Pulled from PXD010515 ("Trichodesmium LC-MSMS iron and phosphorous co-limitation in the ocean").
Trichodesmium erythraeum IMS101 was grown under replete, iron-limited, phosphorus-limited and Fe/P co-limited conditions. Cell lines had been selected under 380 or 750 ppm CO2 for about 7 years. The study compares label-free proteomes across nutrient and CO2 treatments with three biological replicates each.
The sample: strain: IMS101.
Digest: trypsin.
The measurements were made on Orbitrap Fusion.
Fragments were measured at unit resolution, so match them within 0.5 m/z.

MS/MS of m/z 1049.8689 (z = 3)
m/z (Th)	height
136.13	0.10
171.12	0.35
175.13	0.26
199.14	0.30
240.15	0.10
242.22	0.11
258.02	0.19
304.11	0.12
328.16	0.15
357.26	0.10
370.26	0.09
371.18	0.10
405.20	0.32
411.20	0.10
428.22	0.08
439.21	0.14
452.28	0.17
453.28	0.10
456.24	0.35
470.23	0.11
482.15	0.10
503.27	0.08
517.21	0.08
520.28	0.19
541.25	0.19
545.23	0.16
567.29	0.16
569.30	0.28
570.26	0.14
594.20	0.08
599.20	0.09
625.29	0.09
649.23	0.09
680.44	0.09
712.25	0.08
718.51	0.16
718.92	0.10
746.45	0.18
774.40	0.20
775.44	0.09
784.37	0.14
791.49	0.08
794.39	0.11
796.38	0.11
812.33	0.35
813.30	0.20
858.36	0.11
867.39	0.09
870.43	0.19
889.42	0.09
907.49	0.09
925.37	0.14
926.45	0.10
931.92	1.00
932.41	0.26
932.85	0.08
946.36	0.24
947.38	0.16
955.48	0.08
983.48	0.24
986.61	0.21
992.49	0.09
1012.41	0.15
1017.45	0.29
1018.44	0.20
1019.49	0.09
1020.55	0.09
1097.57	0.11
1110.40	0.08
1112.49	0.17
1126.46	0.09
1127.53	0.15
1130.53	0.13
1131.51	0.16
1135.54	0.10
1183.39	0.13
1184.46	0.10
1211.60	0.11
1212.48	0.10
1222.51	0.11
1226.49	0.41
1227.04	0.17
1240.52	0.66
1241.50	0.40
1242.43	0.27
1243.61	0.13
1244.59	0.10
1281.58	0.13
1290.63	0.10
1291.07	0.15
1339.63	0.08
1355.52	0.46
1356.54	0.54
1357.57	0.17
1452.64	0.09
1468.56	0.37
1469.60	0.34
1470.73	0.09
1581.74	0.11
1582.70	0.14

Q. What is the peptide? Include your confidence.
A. VVEQLKPLLDKGDMIIDGGNSLYEDTER
ID confidence: 0.99

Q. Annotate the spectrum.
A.
ion	m/z
Y immonium	136.13
a2	171.12
y1	175.13
b2	199.14
y2	304.11
b3	328.16
y3	405.20
a4	428.22
b4-NH3	439.21
b4	456.24
y4	520.28
b5	569.30
b5 13C	570.26
y5	649.23
b13^2+	718.51
b14^2+	784.37
y14^2+	791.49
b7 or y6-H2O	794.39
y6	812.33
y6 13C	813.30
b8 or y7-H2O	907.49
y7	925.37
y8	1012.41
y9	1126.46
y10	1183.39
y10 13C	1184.46
y11-H2O	1222.51
y22^2+	1226.49
y11	1240.52
y11 13C	1241.50
y23^2+	1290.63
y12	1355.52
y13	1468.56
y13 13C	1469.60
y14	1581.74

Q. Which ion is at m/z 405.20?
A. Assignment for m/z 405.20: y3, i.e. the last 3 residues (TER), charge 1+.

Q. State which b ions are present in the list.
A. b2, b3, b4, b5, b13 and b14.

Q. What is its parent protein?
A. 6-phosphogluconate dehydrogenase, decarboxylating (Tery_1834, Q114I4), residues 84 to 111.

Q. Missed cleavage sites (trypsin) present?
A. Cleavage was missed after K11, for a total of 1.